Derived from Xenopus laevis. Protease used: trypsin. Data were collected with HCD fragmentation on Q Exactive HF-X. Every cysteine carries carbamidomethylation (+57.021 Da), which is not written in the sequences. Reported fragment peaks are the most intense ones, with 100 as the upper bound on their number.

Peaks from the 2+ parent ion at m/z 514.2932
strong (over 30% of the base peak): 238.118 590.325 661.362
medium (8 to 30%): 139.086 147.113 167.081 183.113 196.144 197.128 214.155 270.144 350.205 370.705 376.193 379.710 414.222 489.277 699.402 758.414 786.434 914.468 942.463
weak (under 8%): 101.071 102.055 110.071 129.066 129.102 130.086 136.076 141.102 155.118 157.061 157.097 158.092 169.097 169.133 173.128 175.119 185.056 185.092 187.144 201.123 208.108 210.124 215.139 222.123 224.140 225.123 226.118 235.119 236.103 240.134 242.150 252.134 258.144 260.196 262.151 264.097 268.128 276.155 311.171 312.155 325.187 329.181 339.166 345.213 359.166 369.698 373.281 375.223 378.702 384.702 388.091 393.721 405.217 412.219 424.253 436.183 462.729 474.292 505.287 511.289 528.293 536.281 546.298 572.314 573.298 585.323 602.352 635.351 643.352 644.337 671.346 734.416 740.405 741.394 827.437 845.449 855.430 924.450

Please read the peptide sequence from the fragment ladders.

The precursor sits at m/z 514.2932 with charge 2+, so the neutral mass is 1026.572 Da.

y-ion series, C-terminus onward, starting at 19.018 (water plus a proton):
y1 147.113: +128.095 = K
y2 276.155: +129.042 = E
y3 375.223: +99.068 = V
y4 474.292: +99.069 = V
y5 602.352: +128.060 = Q
y6 699.402: +97.050 = P
y7 786.434: +87.032 = S
Step from the last y ion to MH+: 241.15 = a mass that would fit L/I + Q

From a start of one proton (1.007), the b ions read from the N-terminal end:
b2 242.150: +241.143 = a mass that would fit L/I + Q
b3 329.181: +87.031 = S

Together the steps give {241.143}SPQVVEK, with each open stretch written as its mass.

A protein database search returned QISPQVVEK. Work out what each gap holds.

- QI: calculated 241.143, observed 241.143
Total: 1026.571 Da calculated, 1026.572 Da from the precursor.

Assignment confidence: confident, 99%
Labelled peaks:
147.113 → y1
276.155 → y2
375.223 → y3
474.292 → y4
602.352 → y5
699.402 → y6
350.205 → y6^2
786.434 → y7
393.721 → y7^2
242.150 → b2
329.181 → b3
129.102 → y1-H2O
130.086 → y1-NH3
258.144 → y2-H2O
585.323 → y5-NH3
224.140 → b2-H2O
225.123 → b2-NH3
311.171 → b3-H2O
312.155 → b3-NH3
536.281 → b5-H2O
635.351 → b6-H2O
734.416 → b7-H2O
101.071 → a1
214.155 → a2
505.287 → precursor-H2O^2
102.055 → imm. E